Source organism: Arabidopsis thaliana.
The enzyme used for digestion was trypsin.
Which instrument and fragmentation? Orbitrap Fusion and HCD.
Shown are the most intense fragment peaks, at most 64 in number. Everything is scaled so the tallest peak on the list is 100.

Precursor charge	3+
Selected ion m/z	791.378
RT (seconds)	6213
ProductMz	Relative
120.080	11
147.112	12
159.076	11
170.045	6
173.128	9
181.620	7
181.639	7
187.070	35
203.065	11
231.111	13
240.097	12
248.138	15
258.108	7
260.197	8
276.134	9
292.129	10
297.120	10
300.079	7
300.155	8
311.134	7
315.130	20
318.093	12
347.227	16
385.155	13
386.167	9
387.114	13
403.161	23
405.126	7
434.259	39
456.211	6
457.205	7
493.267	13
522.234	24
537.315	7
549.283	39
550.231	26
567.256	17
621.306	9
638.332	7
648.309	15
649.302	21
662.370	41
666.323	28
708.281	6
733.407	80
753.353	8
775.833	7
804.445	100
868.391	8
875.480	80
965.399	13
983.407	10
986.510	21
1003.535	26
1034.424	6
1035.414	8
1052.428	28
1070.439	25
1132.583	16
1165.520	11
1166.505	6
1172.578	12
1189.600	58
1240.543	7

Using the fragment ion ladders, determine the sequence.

The 3+ precursor ion, m/z 791.378, has neutral mass 2371.112 Da.

y series | from C-terminus | start H2O + H+ (19.018):
y1 147.112: +128.094 = K
y2 260.197: +113.085 = L/I
y3 347.227: +87.030 = S
y4 434.259: +87.032 = S
y5 549.283: +115.024 = D
y6 662.370: +113.087 = L/I
y7 733.407: +71.037 = A
y8 804.445: +71.038 = A
y9 875.480: +71.035 = A
y10 1003.535: +128.055 = Q
y11 1132.583: +129.048 = E
y12 1189.600: +57.017 = G
Remaining mass between the last y ion and MH+: 1182.52 = a stretch that the mass alone does not identify

Starting from a proton (1.007), the b series reads from the N-terminus:
b2 276.134: +275.127 = a gap that may be F + Q, or K + M(+15.99) (this step gives no order)
b? 567.256: +291.122 = a gap that may be Q + Y (this step gives no order)
b? 666.323: +99.067 = V
b? 753.353: +87.030 = S
b? 983.407: +230.054 = perhaps D + D
b? 1070.439: +87.032 = S
b? 1240.543: +170.104 = a gap that may be A + V, or G + L/I (this step gives no order)

The complement of y 1189.600 lies 113.09 from b 1070.439: L/I

Together the steps give [275.127 Da][291.122 Da]VS[230.054 Da]SLGEQAAALDSSLK, with each open stretch written as its mass. Mass does not tell L from I, so L stands for either.

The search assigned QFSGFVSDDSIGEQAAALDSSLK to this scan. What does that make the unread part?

QF accounts for the 275.127 gap (calc. 275.127).
SGF accounts for the 291.122 gap (calc. 291.122).
DD accounts for the 230.054 gap (calc. 230.054).
The whole peptide comes to 2371.118 Da, against 2371.112 measured.

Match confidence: very high
Marked peaks:
147.112 y1+
260.197 y2+
347.227 y3+
434.259 y4+
549.283 y5+
662.370 y6+
733.407 y7+
804.445 y8+
875.480 y9+
1003.535 y10+
1132.583 y11+
1189.600 y12+
276.134 b2+
567.256 b5+
666.323 b6+
753.353 b7+
983.407 b9+
1070.439 b10+
1240.543 b12+
986.510 y10-NH3+
493.267 y10-H2O++
1172.578 y12-NH3+
403.161 b4-NH3+
550.231 b5-NH3+
648.309 b6-H2O+
649.302 b6-NH3+
965.399 b9-H2O+
1052.428 b10-H2O+
1165.520 b11-H2O+
1166.505 b11-NH3+
248.138 a2+
638.332 a6+
159.076 int GE-CO
187.070 int GE
203.065 int SD
240.097 int EQ-H2O
258.108 int EQ
292.129 int FSG
297.120 int GEQ-H2O
300.079 int SDD-H2O
300.155 int IGE
315.130 int GEQ
318.093 int SDD
386.167 int GEQA
405.126 int SDDS
120.080 imm F